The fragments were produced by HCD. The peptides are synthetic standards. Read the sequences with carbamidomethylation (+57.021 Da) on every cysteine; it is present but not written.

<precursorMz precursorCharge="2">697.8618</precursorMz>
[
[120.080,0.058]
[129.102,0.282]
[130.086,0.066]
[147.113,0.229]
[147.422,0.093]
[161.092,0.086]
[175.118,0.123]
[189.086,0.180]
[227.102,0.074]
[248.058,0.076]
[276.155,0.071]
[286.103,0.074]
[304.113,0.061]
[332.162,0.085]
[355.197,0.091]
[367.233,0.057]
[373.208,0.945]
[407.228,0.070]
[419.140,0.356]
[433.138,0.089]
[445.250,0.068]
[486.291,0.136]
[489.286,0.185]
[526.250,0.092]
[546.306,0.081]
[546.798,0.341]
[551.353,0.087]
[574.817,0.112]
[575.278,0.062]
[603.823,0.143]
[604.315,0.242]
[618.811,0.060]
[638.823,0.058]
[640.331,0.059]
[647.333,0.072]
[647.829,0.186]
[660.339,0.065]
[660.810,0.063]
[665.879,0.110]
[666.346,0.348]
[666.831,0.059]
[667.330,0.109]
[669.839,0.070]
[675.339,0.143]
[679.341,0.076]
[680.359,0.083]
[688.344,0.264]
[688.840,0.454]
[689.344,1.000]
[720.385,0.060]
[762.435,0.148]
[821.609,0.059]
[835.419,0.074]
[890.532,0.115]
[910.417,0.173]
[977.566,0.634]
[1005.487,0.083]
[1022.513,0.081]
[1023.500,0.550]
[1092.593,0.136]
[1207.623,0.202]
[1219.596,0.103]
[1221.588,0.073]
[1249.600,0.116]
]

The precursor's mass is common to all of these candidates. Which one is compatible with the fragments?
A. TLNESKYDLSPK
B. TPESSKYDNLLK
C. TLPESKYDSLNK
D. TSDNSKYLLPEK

The answer is D.

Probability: 99%
Ions assigned: parent-NH3^2 = 689.34, y3 = 373.21, y8 = 977.57, y1-H2O = 129.10, y1 = 147.11, y8^2 = 489.29, b2 = 189.09, y6 = 762.44, y10^2 = 603.82, y4 = 486.29, y7 = 890.53, y3-H2O = 355.20, a2 = 161.09, b9-NH3 = 1005.49, b9 = 1022.51, y9^2 = 546.31, int. PE = 227.10, b3-H2O = 286.10, y11^2 = 647.33, y2 = 276.16, y1-NH3 = 130.09, b3 = 304.11, y11-NH3^2 = 638.82